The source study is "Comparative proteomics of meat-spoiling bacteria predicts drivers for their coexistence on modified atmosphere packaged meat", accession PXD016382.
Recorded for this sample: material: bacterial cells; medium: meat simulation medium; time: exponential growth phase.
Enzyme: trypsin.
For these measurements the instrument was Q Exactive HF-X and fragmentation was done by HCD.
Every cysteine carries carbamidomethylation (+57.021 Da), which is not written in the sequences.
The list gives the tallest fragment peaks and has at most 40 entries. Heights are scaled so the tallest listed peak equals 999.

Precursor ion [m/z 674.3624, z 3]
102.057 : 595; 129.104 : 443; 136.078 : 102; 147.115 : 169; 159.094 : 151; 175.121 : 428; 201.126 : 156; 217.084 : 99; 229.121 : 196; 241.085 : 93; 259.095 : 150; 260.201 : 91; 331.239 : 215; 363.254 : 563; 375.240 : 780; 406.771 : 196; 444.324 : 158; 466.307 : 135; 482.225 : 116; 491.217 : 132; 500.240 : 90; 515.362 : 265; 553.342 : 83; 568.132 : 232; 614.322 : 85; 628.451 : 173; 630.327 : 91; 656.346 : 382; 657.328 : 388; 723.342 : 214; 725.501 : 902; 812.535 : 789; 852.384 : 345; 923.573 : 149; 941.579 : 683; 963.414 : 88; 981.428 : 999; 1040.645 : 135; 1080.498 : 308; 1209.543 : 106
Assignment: KYSQSEEEVESPLALALK
Probability correct: 0.99
Mods: none; Elemental formula: C89H145N21O32; Precursor mass error: +14.3 ppm; Intensity explained: 75%; Bond coverage: 12 of 17; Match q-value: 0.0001; Source protein: DNA topoisomerase (CKN69_12530, A0A7Z8G4C2); Organism: Carnobacterium divergens; Neutral mass: 2020.065 Da
Fragment assignments: Imm-E (102.057); y1-H2O (129.104); Imm-Y (136.078); y1 (147.115); int EV-CO (201.126); int SE (217.084); int EV (229.121); int EE-H2O (241.085); int EE (259.095); y2 (260.201); y3 (331.239); y7++ (363.254); y8++ (406.771); y4 (444.324); int PLALA (466.307); b8++ (491.217); y5 (515.362); y6 (628.451); b6 (723.342); y7 (725.501); y8 (812.535); b7 (852.384); y9-H2O (923.573); y9 (941.579); b8-H2O (963.414); b8 (981.428); y10 (1040.645); b9 (1080.498); b10 (1209.543)